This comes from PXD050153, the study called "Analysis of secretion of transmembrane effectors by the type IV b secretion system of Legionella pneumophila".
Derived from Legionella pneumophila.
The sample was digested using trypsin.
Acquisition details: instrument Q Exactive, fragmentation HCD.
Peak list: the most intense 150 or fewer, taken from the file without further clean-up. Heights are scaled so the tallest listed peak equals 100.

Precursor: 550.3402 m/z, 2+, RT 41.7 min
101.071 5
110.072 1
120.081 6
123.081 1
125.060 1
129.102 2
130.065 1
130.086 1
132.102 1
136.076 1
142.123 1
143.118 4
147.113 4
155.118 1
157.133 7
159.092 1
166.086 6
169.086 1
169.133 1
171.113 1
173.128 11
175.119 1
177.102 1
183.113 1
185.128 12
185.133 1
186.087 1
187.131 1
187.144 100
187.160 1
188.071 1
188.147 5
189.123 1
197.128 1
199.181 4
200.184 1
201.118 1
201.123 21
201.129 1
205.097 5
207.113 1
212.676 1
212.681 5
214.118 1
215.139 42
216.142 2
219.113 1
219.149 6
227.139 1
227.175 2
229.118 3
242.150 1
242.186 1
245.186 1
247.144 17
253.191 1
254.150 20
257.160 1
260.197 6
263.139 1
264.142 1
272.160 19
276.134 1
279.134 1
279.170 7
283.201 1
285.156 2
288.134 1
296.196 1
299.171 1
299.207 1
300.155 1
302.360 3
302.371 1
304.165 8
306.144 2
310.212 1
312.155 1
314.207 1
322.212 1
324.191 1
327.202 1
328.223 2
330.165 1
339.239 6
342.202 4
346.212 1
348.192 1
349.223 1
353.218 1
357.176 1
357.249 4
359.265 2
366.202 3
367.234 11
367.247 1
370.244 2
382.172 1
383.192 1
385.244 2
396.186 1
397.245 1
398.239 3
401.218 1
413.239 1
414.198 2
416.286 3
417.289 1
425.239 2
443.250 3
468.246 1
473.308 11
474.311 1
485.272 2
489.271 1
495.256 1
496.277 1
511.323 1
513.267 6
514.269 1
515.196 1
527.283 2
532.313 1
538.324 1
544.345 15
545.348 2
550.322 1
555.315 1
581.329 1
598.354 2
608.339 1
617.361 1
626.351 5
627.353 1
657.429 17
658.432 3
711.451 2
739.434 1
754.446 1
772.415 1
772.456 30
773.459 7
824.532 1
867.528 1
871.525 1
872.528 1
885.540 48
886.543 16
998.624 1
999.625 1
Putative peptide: TLLDLAGGVIK
Conf.: 99%
Mods: none | Elemental formula: C50H90N12O15 | Cleavages seen: 10 of 10 | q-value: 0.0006 | Precursor neutral mass: 1098.666 Da
Fragment matches:
mz,ion
187.144,a2
885.540,y9
215.139,b2
772.456,y8
201.123,int. LD-28
657.429,y7
886.543,y9 isotope
544.345,y6
185.128,int. LA
473.308,y5
773.459,y8 isotope
157.133,int. LA-28
260.197,y2
188.147,a2 isotope
199.181,int. LL-28
147.113,y1
342.202,int. LLD
229.118,int. LD
658.432,y7 isotope
416.286,y4
443.250,b4
285.156,int. AGGV
425.239,b4-18
545.348,y6 isotope
216.142,b2 isotope
328.223,b3
129.102,y1-18
359.265,y3
227.175,int. LL
214.118,int. GGV
474.311,y5 isotope
867.528,y9-18
130.086,y1-17
197.128,b2-18
327.202,int. GGVI
998.624,y10
413.239,int. LDLA
242.150,int. LAG
300.155,int. DLA
242.186,y2-18
310.212,b3-18
200.184,int. LL-28 isotope
754.446,y8-18
357.176,int. DLAG
186.087,int. AGG
538.324,b5-18
417.289,y4 isotope
999.625,y10 isotope
299.171,int. LAGG